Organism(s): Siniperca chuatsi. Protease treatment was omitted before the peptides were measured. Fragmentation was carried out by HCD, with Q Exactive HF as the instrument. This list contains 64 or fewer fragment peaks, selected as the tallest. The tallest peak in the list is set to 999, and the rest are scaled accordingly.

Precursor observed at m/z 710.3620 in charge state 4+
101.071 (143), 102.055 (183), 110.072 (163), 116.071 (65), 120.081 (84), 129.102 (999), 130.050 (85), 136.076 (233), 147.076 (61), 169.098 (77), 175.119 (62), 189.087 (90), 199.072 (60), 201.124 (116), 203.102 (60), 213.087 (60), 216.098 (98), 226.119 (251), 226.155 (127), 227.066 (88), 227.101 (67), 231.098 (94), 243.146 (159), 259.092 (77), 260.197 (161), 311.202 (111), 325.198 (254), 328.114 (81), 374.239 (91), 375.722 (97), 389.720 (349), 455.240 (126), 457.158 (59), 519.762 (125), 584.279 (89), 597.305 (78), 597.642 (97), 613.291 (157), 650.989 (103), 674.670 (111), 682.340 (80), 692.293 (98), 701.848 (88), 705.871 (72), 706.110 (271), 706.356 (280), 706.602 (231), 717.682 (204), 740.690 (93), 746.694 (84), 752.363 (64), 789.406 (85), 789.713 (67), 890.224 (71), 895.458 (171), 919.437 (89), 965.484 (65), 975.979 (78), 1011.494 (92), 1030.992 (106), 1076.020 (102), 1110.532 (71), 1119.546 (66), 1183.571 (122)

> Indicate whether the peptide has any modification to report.
Nope.

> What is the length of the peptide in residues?
Number of residues: 24.

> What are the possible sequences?
RKVQHEMEEAQERADIAESQVNKL
Confidence: confident, 98%

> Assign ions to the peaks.
imm(Q) at 101.071, imm(E) at 102.055, imm(H) at 110.072, y2 at 260.197, b5(2+) at 325.198, y3 at 374.239, b6(2+) at 389.720, b7(2+) at 455.240, b8(2+) at 519.762, b9(2+) at 584.279, b15(3+) at 613.291, b16(3+) at 650.989, b17(3+) at 674.670, precursor-H2O(4+) at 705.871, precursor-NH3(4+) at 706.110, precursor-NH3(4+) isotope at 706.356, precursor-NH3(4+) 2nd isotope at 706.602, b18(3+) at 717.682, b19(3+) at 746.694, b15(2+) at 919.437, y17(2+) at 965.484, b16(2+) at 975.979, b17(2+) at 1011.494, y18(2+) at 1030.992, b18(2+) at 1076.020, b19-H2O(2+) at 1110.532, b19(2+) at 1119.546, b20(2+) at 1183.571

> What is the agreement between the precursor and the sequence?
m/z calculated: 710.3595. Resulting error: +3.5 ppm.

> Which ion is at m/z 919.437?
m/z 919.437 is assigned as b15(2+), that is, the first 15 residues (RKVQHEMEEAQERAD), charge 2+.